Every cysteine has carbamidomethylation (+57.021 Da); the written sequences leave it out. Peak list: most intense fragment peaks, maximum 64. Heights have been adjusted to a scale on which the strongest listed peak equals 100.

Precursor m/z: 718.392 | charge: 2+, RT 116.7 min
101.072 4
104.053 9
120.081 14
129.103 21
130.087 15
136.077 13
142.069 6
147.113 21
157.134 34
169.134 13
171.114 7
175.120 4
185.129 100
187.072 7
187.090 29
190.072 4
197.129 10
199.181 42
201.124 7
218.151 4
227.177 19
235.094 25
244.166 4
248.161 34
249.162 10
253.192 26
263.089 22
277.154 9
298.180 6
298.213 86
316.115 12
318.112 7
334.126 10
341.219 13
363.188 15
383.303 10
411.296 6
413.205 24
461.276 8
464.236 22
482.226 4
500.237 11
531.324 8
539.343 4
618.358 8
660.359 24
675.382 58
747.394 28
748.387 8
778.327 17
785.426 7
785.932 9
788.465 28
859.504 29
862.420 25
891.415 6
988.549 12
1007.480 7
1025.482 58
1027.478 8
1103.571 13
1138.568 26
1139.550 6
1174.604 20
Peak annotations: 147.11 = y1; 248.16 = y2; 363.19 = y3; 464.24 = y4; 660.36 = y6; 747.39 = y7; 862.42 = y8; 1025.48 = y9; 1138.57 = y10; 185.13 = b2; 298.21 = b3; 411.30 = b4; 129.10 = y1-H2O; 130.09 = y1-NH3; 1007.48 = y9-H2O; 157.13 = a2; 383.30 = a4; 169.13 = internal-PV-CO; 197.13 = internal-PV; 199.18 = internal-II-CO; 201.12 = internal-VT; 227.18 = internal-II; 249.16 = internal-IY-CO; 277.15 = internal-IY; 298.18 = internal-PVT; 413.21 = internal-PVTN(deam); 461.28 = internal-AIIY; 136.08 = imm. Y
Ranked matches: {"IAIIYDSPVTN(deam)TK": "99%"}
Theoretical neutral mass: 1434.7606 Da
Protein match: Acyl-CoA synthetase short-chain family member 3, mitochondrial (ACSS3, Q9H6R3)
Protein's organism: Homo sapiens
Neutral mass: 1434.769 Da

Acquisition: The sample under study is from Homo sapiens. Sample details: method: Q Exactive, LC-MS/MS. The protease used was trypsin. The fragments were produced by HCD.